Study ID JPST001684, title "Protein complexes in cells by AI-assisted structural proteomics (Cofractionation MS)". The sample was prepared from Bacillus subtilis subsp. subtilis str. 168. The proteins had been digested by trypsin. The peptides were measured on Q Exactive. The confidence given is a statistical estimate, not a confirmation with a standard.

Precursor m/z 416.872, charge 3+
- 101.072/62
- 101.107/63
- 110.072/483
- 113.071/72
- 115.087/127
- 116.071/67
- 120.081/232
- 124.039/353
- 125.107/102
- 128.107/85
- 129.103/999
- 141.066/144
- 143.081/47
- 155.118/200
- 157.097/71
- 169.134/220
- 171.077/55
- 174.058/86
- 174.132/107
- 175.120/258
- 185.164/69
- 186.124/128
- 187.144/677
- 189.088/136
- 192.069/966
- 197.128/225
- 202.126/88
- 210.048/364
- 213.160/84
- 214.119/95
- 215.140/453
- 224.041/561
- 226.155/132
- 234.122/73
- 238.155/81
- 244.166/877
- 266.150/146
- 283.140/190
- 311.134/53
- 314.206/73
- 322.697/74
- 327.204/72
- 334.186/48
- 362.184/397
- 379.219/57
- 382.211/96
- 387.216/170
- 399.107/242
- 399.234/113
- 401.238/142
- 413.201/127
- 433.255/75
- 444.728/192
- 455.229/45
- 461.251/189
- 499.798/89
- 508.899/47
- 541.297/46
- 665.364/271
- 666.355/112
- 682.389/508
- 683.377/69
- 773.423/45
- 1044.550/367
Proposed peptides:
1. GM(ox)GVDEALRER: 90%
Formula: C49H85N17O19S; Matched intensity: 10%; Bond coverage: 5 of 10; Source protein: GTPase Obg (obg, P20964); Observed mass: 1247.594 Da
Peak labels: y1 at 175.120, y5²⁺ at 322.697, y6 at 773.423, y6²⁺ at 387.216, y7²⁺ at 444.728, y9 at 1044.550, b2-CH4SO at 141.066